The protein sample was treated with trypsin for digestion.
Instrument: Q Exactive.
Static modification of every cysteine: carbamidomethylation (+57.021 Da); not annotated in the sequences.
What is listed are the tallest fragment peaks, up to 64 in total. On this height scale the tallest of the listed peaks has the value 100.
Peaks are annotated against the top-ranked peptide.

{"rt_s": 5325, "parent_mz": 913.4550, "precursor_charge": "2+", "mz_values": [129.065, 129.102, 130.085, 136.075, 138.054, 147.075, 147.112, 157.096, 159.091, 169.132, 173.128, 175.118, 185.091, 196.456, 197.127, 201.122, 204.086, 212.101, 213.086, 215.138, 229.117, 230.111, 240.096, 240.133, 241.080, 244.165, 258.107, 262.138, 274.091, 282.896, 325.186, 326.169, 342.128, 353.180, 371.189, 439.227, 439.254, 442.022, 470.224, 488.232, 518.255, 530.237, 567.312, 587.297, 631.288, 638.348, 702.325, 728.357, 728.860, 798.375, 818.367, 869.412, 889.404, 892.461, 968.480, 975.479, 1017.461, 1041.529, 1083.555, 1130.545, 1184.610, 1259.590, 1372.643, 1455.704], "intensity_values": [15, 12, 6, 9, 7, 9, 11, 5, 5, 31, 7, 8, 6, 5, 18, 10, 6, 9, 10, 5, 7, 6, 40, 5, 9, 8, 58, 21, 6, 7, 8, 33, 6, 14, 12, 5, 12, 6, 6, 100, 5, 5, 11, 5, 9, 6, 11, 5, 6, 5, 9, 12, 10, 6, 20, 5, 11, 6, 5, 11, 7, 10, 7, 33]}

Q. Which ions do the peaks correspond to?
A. 129.10 = y1-H2O+, 130.09 = y1-NH3+, 147.11 = y1+, 169.13 = PV-CO internal, 197.13 = PV internal, 201.12 = VE-CO internal, 229.12 = VE internal, 230.11 = a2+, 240.10 = b2-H2O+, 241.08 = b2-NH3+, 258.11 = b2+, 262.14 = y2+, 326.17 = PVE internal, 342.13 = PED internal, 353.18 = b3-H2O+, 371.19 = b3+, 439.25 = LPVE internal, 470.22 = y4-H2O+, 488.23 = y4+, 567.31 = b5+, 587.30 = y5+, 638.35 = PVEIQA internal, 728.36 = y13++, 728.86 = y13++ isotope, 818.37 = y7+, 889.40 = y8+, 1017.46 = y9+, 1130.55 = y10+, 1259.59 = y11+, 1455.70 = y13+

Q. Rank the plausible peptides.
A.
* EQLPVEIQACAVPEDK | 99%

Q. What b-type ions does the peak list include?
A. b2, b3 and b5.

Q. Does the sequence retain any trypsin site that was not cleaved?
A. Count: 0.

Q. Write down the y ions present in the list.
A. y1, y2, y4, y5, y7, y8, y9, y10, y11 and y13.